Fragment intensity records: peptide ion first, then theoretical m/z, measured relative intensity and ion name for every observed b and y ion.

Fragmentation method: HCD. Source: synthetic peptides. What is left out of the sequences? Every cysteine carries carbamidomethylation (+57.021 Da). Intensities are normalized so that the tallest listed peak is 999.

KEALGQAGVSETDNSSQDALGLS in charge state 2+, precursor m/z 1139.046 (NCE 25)
219.1339 60 y2+
258.1448 60 b2+
276.1554 60 y3+
329.1819 110 b3+
389.2395 210 y4+
442.2660 300 b4+
460.2766 90 y5+
499.2875 110 b5+
627.3461 280 b6+
698.3832 320 b7+
703.3621 60 y7+
755.4046 120 b8+
790.3941 60 y8+
851.8976 100 b17++
854.4730 879 b9+
909.4110 689 b18++
941.5051 200 b10+
944.9296 999 b19++
1001.4716 709 b20++
1029.9823 849 b21++
1070.5476 250 b11+
1086.5244 859 b22++
1106.4960 60 y11+
1171.5953 120 b12+
1207.5437 60 y12+
1400.6652 70 b14+
1423.6183 60 y14+

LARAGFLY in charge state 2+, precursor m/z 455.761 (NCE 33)
182.0812 649 y1+
185.1284 20 b2+
295.1652 60 y2+
341.2296 50 b3+
412.2667 10 b4+
469.2881 70 b5+
616.3566 999 b6+
726.3933 50 y6+
729.4406 490 b7+
797.4304 70 y7+

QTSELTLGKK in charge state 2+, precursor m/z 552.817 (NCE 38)
147.1128 729 y1+
230.1135 260 b2+
275.2078 320 y2+
330.2262 20 y6++
332.2292 769 y3+
445.3133 559 y4+
479.7638 80 b9++
488.7873 20 y9++
546.3610 999 y5+
659.4450 749 y6+
788.4876 310 y7+
875.5197 739 y8+
976.5673 210 y9+